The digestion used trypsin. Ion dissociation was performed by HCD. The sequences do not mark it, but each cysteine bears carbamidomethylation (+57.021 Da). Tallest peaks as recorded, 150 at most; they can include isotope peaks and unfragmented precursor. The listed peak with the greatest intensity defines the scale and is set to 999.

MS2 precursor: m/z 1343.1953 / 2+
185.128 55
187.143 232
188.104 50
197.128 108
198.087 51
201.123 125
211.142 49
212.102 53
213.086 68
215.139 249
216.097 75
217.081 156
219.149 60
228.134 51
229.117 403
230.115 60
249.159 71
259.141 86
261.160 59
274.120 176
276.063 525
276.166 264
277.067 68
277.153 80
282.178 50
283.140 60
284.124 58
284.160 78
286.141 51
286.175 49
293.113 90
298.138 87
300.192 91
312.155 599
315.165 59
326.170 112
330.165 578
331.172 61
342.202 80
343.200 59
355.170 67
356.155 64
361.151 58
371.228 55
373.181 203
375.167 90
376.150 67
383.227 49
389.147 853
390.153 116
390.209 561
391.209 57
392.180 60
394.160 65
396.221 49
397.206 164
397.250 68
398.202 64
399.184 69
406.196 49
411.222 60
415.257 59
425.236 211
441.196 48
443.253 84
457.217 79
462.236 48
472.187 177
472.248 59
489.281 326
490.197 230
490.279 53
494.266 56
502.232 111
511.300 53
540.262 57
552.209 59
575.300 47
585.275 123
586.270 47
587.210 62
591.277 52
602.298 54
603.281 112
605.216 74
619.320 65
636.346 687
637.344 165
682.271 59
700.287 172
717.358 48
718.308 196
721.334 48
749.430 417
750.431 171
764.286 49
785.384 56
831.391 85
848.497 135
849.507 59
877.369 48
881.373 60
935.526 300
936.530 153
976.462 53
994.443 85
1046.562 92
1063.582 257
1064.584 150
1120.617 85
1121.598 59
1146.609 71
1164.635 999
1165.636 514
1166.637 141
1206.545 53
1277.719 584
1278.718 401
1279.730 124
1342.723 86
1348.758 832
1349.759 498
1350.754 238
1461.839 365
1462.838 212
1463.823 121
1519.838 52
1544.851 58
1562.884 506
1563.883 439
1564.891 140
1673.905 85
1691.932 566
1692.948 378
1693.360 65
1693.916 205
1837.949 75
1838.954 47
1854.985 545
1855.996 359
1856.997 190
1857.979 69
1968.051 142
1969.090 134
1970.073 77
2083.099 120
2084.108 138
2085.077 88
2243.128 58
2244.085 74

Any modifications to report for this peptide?
No, nothing to report.

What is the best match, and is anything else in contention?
{"LDTLCDLYETLAITQSVIFVNTR": "almost certain, 99%"}

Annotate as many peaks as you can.
y(2) 276.166
y(3) 390.209
y(4) 489.281
y(5) 636.346
y(6) 749.430
y(7) 848.497
y(8) 935.526
y(9) 1063.582
y(10) 1164.635
y(11) 1277.719
y(12) 1348.758
y(13) 1461.839
y(14) 1562.884
y(15) 1691.932
y(16) 1854.985
y(18) 2083.099
y(19) 2243.128
b(2) 229.117
b(3) 330.165
b(4) 443.253
b(5) 603.281
b(6) 718.308
b(7) 831.391
b(8) 994.443
y(2)-NH3 259.141
y(3)-NH3 373.181
y(4)-NH3 472.248
y(5)-NH3 619.320
y(9)-NH3 1046.562
y(15)-H2O 1673.905
y(16)-NH3 1837.949
b(3)-H2O 312.155
b(4)-H2O 425.236
b(5)-H2O 585.275
b(6)-H2O 700.287
b(10)-H2O 1206.545
a(2) 201.123
a(4) 415.257
int(LA) 185.128
int(TL-CO) 187.143
int(QS-CO) 188.104
int(TL-H2O) 197.128
int(QS-H2O) 198.087
int(TQ-H2O) 212.102
int(TL) 215.139
int(QS) 216.097
int(DT) 217.081
int(TQ) 230.115
int(LY-CO) 249.159
int(IF) 261.160
int(LC) 274.120
int(CD) 276.063
int(LY) 277.153
int(SVI-H2O) 282.178
int(TLA) 286.175
int(YE) 293.113
int(SVI) 300.192
int(QSV) 315.165
int(TLC) 375.167
int(YET-H2O) 376.150
int(LCD) 389.147
int(DLY) 392.180
int(YET) 394.160
int(LYE) 406.196
int(FVNT) 462.236
int(DTLC) 490.197
int(LCDL) 502.232
int(CDLY) 552.209
int(CD)+i 277.067
b(3)+i 331.172
int(LCD)+i 390.153
y(3)+i 391.209
y(5)+i 637.344
y(6)+i 750.431
y(7)+i 849.507
y(8)+i 936.530
y(9)+i 1064.584
y(10)+i 1165.636
y(10)+2i 1166.637
y(11)+i 1278.718
y(11)+2i 1279.730
y(12)+i 1349.759
y(12)+2i 1350.754
y(13)+i 1462.838
y(14)+i 1563.883
y(14)+2i 1564.891
y(15)+i 1692.948
y(16)-NH3+i 1838.954
y(16)+i 1855.996
y(16)+2i 1856.997
y(18)+i 2084.108

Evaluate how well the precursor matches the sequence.
m/z calculated: 1343.1938. Resulting error: +1.1 ppm.